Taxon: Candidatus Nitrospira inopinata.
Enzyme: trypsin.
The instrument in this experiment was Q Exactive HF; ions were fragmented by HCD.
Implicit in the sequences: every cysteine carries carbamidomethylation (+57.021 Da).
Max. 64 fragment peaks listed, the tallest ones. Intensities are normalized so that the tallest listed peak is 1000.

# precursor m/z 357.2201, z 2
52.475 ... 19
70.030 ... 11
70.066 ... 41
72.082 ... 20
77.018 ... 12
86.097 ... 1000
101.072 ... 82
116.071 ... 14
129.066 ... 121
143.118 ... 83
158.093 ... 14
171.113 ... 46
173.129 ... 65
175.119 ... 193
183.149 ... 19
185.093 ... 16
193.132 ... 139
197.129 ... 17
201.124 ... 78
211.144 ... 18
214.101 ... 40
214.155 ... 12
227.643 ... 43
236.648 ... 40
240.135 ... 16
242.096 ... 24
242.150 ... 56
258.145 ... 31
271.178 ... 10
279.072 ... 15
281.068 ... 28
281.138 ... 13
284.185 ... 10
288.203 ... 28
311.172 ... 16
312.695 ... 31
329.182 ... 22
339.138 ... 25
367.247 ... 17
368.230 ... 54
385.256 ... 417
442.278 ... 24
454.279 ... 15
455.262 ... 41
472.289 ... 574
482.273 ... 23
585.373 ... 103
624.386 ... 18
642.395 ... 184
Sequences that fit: {"AGLSPLR": 0.99}
PTMs: none; Precursor mass error: +3.5 ppm; Share of listed intensity explained: 89%; Bonds covered: 6 of 6; Protein's organism: Candidatus Nitrospira; Measured neutral mass: 712.426 Da
Marked peaks: 70.066 = immonium P | 86.097 = immonium L/I | 101.072 = a2 | 129.066 = b2 | 143.118 = internal GL-CO | 158.093 = y1-NH3 | 171.113 = internal GL | 173.129 = internal LS-CO | 175.119 = y1 | 183.149 = internal PL-CO | 185.093 = internal SP | 201.124 = internal LS | 211.144 = internal PL | 214.155 = a3 | 227.643 = y4-H2O^2 | 236.648 = y4^2 | 240.135 = internal GLS-H2O | 242.150 = b3 | 258.145 = internal GLS | 271.178 = y2-NH3 | 284.185 = y5-H2O^2 | 288.203 = y2 | 311.172 = b4-H2O | 312.695 = y6-H2O^2 | 329.182 = b4 | 367.247 = y3-H2O | 368.230 = y3-NH3 | 385.256 = y3 | 454.279 = y4-H2O | 455.262 = y4-NH3 | 472.289 = y4 | 585.373 = y5 | 624.386 = y6-H2O | 642.395 = y6